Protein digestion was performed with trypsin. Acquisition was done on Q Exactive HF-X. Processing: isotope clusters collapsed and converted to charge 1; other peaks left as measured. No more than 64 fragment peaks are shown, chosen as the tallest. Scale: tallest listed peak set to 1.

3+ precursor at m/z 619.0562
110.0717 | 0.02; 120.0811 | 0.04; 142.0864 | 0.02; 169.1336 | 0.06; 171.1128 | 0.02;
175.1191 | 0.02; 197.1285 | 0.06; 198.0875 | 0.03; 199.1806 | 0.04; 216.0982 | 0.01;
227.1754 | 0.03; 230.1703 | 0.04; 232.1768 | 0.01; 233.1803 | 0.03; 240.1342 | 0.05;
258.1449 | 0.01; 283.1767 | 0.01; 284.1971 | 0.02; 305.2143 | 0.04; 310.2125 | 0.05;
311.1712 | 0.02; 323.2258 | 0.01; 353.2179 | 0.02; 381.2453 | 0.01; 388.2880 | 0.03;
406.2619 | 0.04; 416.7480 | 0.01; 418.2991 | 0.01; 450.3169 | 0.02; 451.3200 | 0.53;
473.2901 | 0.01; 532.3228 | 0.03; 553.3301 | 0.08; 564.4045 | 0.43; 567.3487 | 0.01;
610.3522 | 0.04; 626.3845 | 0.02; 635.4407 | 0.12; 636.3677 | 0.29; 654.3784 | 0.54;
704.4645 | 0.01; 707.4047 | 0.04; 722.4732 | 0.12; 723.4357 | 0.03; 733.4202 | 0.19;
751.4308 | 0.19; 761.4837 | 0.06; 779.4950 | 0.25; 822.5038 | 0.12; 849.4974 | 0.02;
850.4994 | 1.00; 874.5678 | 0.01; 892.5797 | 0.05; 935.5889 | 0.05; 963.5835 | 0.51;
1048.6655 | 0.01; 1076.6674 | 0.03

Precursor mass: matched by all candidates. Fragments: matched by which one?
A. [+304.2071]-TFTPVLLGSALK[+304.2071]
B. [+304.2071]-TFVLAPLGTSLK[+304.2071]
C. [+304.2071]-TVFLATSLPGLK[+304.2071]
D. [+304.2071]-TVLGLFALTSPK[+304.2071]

Which one? A, [+304.2071]-TFTPVLLGSALK[+304.2071]. Looking at matched b and y ions, we get 13 for A, 4 for B, 3 for C and 3 for D.

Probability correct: 99%
Fragment annotation: 120.0811 (imm. F), 169.1336 (internal PV-CO), 171.1128 (internal LG), 197.1285 (internal PV), 198.0875 (internal GSA-H2O), 199.1806 (internal LL-CO), 216.0982 (internal GSA), 227.1754 (internal LL), 240.1342 (internal LGS-H2O), 258.1449 (internal LGS), 284.1971 (internal LLG), 305.2143 (cleaved tag), 310.2125 (internal PVL), 381.2453 (y5-H2O++), 406.2619 (b1), 451.3200 (y1), 553.3301 (b2), 564.4045 (y2), 567.3487 (internal PVLLGS), 626.3845 (a3), 635.4407 (y3), 636.3677 (b3-H2O), 654.3784 (b3), 704.4645 (y4-H2O), 722.4732 (y4), 723.4357 (a4), 733.4202 (b4-H2O), 751.4308 (b4), 761.4837 (y5-H2O), 779.4950 (y5), 822.5038 (a5), 850.4994 (b5), 874.5678 (y6-H2O), 892.5797 (y6), 935.5889 (a6), 963.5835 (b6), 1048.6655 (a7), 1076.6674 (b7)